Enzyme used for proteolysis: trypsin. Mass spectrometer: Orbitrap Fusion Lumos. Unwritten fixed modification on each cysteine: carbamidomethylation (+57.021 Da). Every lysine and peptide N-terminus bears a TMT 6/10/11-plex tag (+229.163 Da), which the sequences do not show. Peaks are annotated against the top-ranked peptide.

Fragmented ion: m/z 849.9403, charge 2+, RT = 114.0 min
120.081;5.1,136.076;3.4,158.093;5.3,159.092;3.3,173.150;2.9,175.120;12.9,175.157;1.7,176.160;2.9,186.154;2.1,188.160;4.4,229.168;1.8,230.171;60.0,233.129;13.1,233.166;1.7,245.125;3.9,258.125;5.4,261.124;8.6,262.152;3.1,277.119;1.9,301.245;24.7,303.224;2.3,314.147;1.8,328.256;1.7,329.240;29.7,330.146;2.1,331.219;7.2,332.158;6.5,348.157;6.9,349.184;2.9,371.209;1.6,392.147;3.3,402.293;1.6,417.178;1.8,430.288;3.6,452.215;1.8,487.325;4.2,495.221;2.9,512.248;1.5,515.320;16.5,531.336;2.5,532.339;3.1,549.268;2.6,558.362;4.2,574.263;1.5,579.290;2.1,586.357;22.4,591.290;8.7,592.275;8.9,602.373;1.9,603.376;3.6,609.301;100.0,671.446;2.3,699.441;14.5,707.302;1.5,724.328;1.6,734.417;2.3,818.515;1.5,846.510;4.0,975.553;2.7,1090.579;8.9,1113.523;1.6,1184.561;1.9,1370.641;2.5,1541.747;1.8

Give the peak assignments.
mz,ion
175.12,y1 +R
262.15,y2 +S
349.18,y3 +S
512.25,y4 +Y
609.30,y5 +P
724.33,y6 +D
1113.52,y9 +LFE
1184.56,y10 +A
1370.64,y11 +W
329.24,b1 +V
515.32,b2 +W
586.36,b3 +A
699.44,b4 +L
846.51,b5 +F
975.55,b6 +E
1090.58,b7 +D
158.09,y1-NH3
245.13,y2-NH3
332.16,y3-NH3
495.22,y4-NH3
591.29,y5-H2O
592.28,y5-NH3
707.30,y6-NH3
301.25,a1
487.33,a2
558.36,a3
671.45,a4
818.52,a5
233.13,internal PY-CO
258.13,internal WA
261.12,internal PY
277.12,internal FE
330.15,internal PYS-H2O
348.16,internal PYS
371.21,internal WAL
392.15,internal FED
120.08,imm(F)
136.08,imm(Y)
159.09,imm(W)
230.17,intact tag

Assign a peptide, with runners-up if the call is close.
  VWALFEDPYSSR - near certain

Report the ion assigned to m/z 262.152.
m/z 262.152 is labelled y2, which refers to the last 2 residues (SR), charge 1+.

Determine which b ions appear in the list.
b1, b2, b3, b4, b5, b6 and b7.

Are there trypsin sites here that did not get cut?
No site was missed.